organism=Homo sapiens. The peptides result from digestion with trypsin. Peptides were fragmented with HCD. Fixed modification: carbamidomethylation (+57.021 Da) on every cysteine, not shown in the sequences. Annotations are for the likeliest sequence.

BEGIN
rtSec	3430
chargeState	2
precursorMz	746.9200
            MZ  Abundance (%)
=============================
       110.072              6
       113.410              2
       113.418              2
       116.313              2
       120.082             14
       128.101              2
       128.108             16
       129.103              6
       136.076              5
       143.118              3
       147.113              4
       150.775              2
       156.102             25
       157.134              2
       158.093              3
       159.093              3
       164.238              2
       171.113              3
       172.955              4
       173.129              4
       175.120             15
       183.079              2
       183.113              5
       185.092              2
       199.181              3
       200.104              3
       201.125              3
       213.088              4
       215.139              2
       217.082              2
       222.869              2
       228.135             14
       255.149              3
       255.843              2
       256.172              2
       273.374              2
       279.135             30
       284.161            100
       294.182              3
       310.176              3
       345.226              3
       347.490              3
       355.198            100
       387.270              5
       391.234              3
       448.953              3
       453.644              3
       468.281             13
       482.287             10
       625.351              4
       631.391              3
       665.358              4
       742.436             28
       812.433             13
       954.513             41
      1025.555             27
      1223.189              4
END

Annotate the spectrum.
175.120: y1 +R
345.226: y3 +GL
482.287: y4 +H
742.436: y6 +LF
954.513: y8 +PD
1025.555: y9 +A
156.102: b1 +(ac)-L
284.161: b2 +Q
355.198: b3 +A
468.281: b4 +L
158.093: y1-NH3
128.108: a1
143.118: int. GL-CO
171.113: int. GL
185.092: int. PD-CO
200.104: int. QA
213.088: int. PD
110.072: immonium H
120.082: immonium F

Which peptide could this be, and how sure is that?
(ac)-LQALAPDLFHGLR
Estimated confidence: high
Other possibilities: n/a

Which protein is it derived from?
Leucine-rich repeat transmembrane neuronal protein 1 (LRRTM1, Q86UE6), residues 149 to 161.

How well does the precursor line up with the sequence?
We calculate m/z 746.9172, so the error is +3.8 ppm.

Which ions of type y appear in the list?
y1, y3, y4, y6, y8 and y9.